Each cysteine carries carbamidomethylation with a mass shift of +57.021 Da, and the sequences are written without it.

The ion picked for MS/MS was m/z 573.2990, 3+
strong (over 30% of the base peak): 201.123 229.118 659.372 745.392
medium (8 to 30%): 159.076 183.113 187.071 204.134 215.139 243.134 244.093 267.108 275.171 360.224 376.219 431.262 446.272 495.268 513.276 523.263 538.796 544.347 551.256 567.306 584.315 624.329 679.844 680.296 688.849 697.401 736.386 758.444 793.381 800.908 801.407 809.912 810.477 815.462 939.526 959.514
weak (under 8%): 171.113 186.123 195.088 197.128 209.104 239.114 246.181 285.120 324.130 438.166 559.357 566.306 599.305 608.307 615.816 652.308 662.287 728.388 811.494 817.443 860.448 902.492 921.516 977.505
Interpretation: VELENGHEIIAHTAGK
ID confidence: 0.99
Formula: C74H120N22O25
Precursor error: -2.5 ppm
Backbone bonds with an ion: 14 of 15
Protein match: Translation initiation factor IF-1 (infA, Q5LLF0)
Position in protein: 24-39
Precursor neutral mass: 1716.875 Da
Residues the ladder does not order: G15-K16
Interpreted peaks:
m/z 204.134: y2
m/z 275.171: y3
m/z 376.219: y4
m/z 513.276: y5
m/z 584.315: y6
m/z 697.401: y7
m/z 810.477: y8
m/z 939.526: y9
m/z 538.796: y10++
m/z 567.306: y11++
m/z 624.329: y12++
m/z 688.849: y13++
m/z 745.392: y14++
m/z 809.912: y15++
m/z 229.118: b2
m/z 186.123: y2-H2O
m/z 495.268: y5-H2O
m/z 566.306: y6-H2O
m/z 921.516: y9-H2O
m/z 615.816: y12-NH3++
m/z 679.844: y13-H2O++
m/z 736.386: y14-H2O++
m/z 800.908: y15-H2O++
m/z 801.407: y15-NH3++
m/z 201.123: a2
m/z 195.088: int. GH
m/z 209.104: int. AH
m/z 215.139: int. EL-CO
m/z 239.114: int. HT
m/z 243.134: int. EL
m/z 267.108: int. HE
m/z 324.130: int. GHE
Likely interfering peptide: ADGSGVDLANVK, charge 2, m/z 573.29; its peaks: b2 187.071, b3 244.093, y2 246.181, y3 360.224, y4 431.262, y5 544.347, y6 659.372, y7 758.444, y8 815.462, y9 902.492, y10 959.514

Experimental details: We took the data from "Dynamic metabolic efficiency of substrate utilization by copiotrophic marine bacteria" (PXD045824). The study covers Alteromonas macleodii and Ruegeria pomeroyi DSS-3. The proteins were cleaved with trypsin. Data were collected on Orbitrap Fusion.